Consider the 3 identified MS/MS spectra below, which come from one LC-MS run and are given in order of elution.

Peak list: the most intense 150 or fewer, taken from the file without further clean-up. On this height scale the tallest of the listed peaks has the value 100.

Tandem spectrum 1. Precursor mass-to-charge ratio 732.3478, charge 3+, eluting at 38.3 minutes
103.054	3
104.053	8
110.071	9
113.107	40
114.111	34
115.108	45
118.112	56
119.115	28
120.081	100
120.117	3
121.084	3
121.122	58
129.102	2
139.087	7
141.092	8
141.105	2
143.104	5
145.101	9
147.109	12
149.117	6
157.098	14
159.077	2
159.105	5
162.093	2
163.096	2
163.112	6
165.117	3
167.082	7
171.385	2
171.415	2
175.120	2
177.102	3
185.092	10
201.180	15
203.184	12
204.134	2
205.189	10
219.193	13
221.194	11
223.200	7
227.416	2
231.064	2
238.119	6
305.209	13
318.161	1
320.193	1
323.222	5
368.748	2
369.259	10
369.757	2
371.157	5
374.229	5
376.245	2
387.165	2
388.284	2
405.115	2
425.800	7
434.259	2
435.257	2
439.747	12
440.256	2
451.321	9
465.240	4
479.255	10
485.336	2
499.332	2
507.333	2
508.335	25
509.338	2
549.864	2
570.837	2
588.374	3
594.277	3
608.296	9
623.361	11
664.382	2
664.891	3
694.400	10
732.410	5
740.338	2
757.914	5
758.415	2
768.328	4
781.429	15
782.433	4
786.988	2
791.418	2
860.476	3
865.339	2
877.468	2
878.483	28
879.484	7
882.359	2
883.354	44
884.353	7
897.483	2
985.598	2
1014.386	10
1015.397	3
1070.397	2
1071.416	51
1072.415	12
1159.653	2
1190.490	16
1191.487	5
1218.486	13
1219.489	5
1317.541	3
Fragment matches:
451.321	y1 +K[iTRAQ8plex]
508.335	y2 +G
623.361	y3 +D
694.400	y4 +A
781.429	y5 +S
878.483	y6 +P
439.747	y6²⁺
479.255	b1 +[iTRAQ8plex]-C[Propionamide]
608.296	b2 +E
768.328	b3 +C[Carbamidomethyl]
883.354	b4 +D
1014.386	b5 +M
1071.416	b6 +G
1218.486	b7 +F
1317.541	b8 +V
860.476	y6-H2O
865.339	b4-H2O
740.338	a3
1190.490	a7
157.098	PS-CO internal
159.077	SA internal
167.082	PS-H2O internal
185.092	PS internal
104.053	imm(M)
305.209	whole tag
113.107	tag reporter
114.111	tag reporter
115.108	tag reporter
118.112	tag reporter
119.115	tag reporter
120.117	tag reporter
121.122	tag reporter
509.338	y2 isotope
782.433	y5 isotope
879.484	y6 isotope
884.353	b4 isotope
1015.397	b5 isotope
1072.415	b6 isotope
1191.487	a7 isotope
1219.489	b7 isotope
Shortlist:
* [iTRAQ8plex]-C[Propionamide]EC[Carbamidomethyl]DMGFVPSADGK[iTRAQ8plex], 0.90
Calculated mass: 2194.0318 Da
Cleavages seen: 13 of 13
Residues whose order the peaks leave open: none

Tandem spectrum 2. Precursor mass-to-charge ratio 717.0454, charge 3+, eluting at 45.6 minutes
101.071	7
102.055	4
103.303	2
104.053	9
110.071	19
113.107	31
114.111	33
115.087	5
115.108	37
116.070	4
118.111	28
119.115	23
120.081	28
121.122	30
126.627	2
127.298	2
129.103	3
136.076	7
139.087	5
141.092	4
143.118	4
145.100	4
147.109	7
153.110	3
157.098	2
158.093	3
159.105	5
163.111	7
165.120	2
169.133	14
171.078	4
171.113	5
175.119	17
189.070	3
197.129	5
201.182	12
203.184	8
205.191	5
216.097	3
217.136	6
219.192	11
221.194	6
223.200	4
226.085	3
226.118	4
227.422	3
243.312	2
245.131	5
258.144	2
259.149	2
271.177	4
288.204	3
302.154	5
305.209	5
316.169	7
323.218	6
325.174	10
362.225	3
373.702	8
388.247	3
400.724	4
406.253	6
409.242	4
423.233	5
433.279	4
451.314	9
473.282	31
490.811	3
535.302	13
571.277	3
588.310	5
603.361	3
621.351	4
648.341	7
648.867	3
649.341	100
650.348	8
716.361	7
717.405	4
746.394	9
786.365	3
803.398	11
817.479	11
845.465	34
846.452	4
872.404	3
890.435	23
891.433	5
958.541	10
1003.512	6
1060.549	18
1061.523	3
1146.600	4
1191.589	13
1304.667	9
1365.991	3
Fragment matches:
175.119	y1 +R
288.204	y2 +L
473.282	y4 +GQ
588.310	y5 +N[Deamidated]
803.398	y7 +SQ
890.435	y8 +S
1003.512	y9 +L
1060.549	y10 +G
1191.589	y11 +M
1304.667	y12 +I
406.253	b1 +[iTRAQ8plex]-T
535.302	b2 +E
649.341	b3 +N
746.394	b4 +P
845.465	b5 +V
958.541	b6 +I
1146.600	b8 +MG
158.093	y1-NH3
271.177	y2-NH3
571.277	y5-NH3
786.365	y7-NH3
872.404	y8-H2O
621.351	a3
143.118	GL-CO internal
169.133	PV-CO internal
171.113	GL internal
189.070	MG internal
197.129	PV internal
216.097	SQ internal
217.136	IM-CO internal
245.131	IM internal
258.144	GLS internal
302.154	IMG internal
101.071	imm(Q)
102.055	imm(E)
104.053	imm(M)
113.107	tag reporter
114.111	tag reporter
115.108	tag reporter
118.111	tag reporter
119.115	tag reporter
121.122	tag reporter
650.348	b3 isotope
891.433	y8 isotope
Shortlist:
* [iTRAQ8plex]-TENPVIMGLSSQN[Deamidated]GQLR, 0.99
Calculated mass: 2148.1152 Da
Cleavages seen: 14 of 16
Residues whose order the peaks leave open: S11-Q12, G14-Q15

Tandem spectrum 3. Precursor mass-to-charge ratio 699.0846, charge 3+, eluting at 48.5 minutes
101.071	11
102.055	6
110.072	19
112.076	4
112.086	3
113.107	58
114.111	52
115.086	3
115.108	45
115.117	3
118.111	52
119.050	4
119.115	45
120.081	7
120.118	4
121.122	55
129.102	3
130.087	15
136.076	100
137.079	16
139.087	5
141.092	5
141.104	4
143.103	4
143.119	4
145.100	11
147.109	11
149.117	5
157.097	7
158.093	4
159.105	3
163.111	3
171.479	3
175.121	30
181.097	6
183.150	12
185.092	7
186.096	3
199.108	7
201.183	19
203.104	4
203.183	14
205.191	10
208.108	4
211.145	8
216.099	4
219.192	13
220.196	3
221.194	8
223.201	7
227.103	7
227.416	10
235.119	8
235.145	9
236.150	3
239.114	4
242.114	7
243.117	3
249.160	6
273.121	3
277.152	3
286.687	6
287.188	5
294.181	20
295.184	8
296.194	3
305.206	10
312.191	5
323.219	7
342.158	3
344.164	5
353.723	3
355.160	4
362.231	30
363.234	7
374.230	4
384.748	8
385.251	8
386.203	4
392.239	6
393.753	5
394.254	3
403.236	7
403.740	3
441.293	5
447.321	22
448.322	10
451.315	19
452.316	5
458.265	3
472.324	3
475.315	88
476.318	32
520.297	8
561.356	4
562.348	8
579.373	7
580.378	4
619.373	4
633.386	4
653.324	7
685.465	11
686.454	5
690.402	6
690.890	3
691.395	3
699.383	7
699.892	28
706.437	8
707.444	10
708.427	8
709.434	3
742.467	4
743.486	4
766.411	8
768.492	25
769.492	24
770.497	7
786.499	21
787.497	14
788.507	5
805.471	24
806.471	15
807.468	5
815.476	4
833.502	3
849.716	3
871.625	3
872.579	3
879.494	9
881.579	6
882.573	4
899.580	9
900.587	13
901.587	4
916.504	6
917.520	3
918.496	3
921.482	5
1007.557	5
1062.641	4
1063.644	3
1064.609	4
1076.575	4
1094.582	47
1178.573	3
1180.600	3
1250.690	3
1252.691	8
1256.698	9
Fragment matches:
451.315	y1 +K[iTRAQ8plex]
579.373	y2 +Q
805.471	y4 +PE
403.236	y4²⁺
362.231	b1 +[iTRAQ8plex]-G
475.315	b2 +I
786.499	b5 +PLT
899.580	b6 +I
1062.641	b7 +Y
562.348	y2-NH3
690.402	y3-H2O
916.504	y5-NH3
458.265	y5-H2O²⁺
768.492	b5-H2O
881.579	b6-H2O
447.321	a2
294.181	PLT-H2O internal
312.191	PLT internal
355.160	QPE internal
101.071	imm(Q)
102.055	imm(E)
136.076	imm(Y)
113.107	tag reporter
114.111	tag reporter
115.108	tag reporter
115.117	tag reporter
118.111	tag reporter
119.115	tag reporter
120.118	tag reporter
121.122	tag reporter
137.079	imm(Y) isotope
295.184	PLT-H2O internal isotope
363.234	b1 isotope
403.740	y4²⁺ isotope
448.322	a2 isotope
452.316	y1 isotope
476.318	b2 isotope
580.378	y2 isotope
769.492	b5-H2O isotope
770.497	b5-H2O 2nd isotope
787.497	b5 isotope
788.507	b5 2nd isotope
806.471	y4 isotope
807.468	y4 2nd isotope
900.587	b6 isotope
901.587	b6 2nd isotope
1063.644	b7 isotope
Shortlist:
* [iTRAQ8plex]-GIPLTIYVQPEQK[iTRAQ8plex] with an M+1 precursor, 0.99
Calculated mass: 2093.2346 Da
Cleavages seen: 8 of 12
Residues whose order the peaks leave open: P3-T5, V8-Q9, P10-E11

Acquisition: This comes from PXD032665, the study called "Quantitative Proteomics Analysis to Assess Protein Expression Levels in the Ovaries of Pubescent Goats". The origin of the sample is Capra hircus. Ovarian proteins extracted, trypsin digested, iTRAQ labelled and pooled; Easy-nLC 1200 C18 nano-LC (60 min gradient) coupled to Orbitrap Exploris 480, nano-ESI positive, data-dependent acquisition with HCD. Sample conditions: strain: Anhui white goat; material: ovary; itraq mix: prepubertal and pubertal ovaries. Digestion of the proteins employed trypsin.